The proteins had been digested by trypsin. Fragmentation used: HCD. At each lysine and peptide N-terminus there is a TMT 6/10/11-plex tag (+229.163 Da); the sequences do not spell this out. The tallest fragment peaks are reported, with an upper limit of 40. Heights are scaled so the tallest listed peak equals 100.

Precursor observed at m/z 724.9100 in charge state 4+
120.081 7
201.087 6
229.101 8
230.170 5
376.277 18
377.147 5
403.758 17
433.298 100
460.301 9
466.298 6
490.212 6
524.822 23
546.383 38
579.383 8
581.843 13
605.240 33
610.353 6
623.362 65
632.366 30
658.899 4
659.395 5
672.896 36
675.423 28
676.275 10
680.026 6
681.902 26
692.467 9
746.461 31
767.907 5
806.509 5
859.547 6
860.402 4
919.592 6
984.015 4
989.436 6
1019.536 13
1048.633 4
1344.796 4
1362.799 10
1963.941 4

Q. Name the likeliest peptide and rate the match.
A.
1) VHIINLENTVPMFNDALAELGK, probability 99%

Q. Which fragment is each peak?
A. 120.081 is imm F; 201.087 is int AE; 229.101 is int PM; 230.170 is tag ion; 376.277 is y1+; 377.147 is int FND; 403.758 is b5++; 433.298 is y2+; 460.301 is b6++; 466.298 is b2+; 490.212 is int PMFN; 524.822 is b7++; 546.383 is y3+; 579.383 is b3+; 581.843 is b8++; 605.240 is int PMFND; 623.362 is b9-H2O++; 632.366 is b9++; 672.896 is b10-H2O++; 675.423 is y4+; 676.275 is int PMFNDA; 681.902 is b10++; 692.467 is b4+; 746.461 is y5+; 767.907 is y12++; 806.509 is b5+; 859.547 is y6+; 919.592 is b6+; 984.015 is b15++; 1019.536 is b16++; 1048.633 is b7+; 1344.796 is b10-H2O+; 1362.799 is b10+

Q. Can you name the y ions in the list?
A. y1, y2, y3, y4, y5, y6 and y12.

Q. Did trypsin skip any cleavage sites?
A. No.

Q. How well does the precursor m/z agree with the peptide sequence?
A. The m/z calculates to 724.9056, so the error is +6.0 ppm.